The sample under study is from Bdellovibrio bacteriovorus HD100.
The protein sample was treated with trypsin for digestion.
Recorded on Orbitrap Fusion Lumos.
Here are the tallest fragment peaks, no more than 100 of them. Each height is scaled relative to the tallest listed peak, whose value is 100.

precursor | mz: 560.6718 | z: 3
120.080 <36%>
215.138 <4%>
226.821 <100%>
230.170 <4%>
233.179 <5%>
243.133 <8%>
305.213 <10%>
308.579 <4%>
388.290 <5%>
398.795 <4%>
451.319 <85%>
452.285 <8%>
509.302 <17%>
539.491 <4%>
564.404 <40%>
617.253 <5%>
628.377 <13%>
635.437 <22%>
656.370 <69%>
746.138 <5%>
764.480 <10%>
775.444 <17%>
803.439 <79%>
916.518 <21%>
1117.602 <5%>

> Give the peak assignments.
120.080 is immonium F | 215.138 is LE-28 internal | 243.133 is LE internal | 305.213 is intact tag | 451.319 is y1 | 452.285 is b1 | 509.302 is b2 | 564.404 is y2 | 628.377 is a3 | 635.437 is y3 | 656.370 is b3 | 764.480 is y4 | 775.444 is a4 | 803.439 is b4 | 916.518 is b5

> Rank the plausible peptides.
{"[TMTpro]-FGFFLEALK[TMTpro]": "firm"}

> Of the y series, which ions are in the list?
y1, y2, y3 and y4.

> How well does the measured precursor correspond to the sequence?
With a calculated m/z of 560.6721, the error comes to -0.5 ppm.

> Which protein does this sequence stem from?
Aspartate--tRNA(Asp/Asn) ligase (aspS, Q6MI59), residues 559 to 567.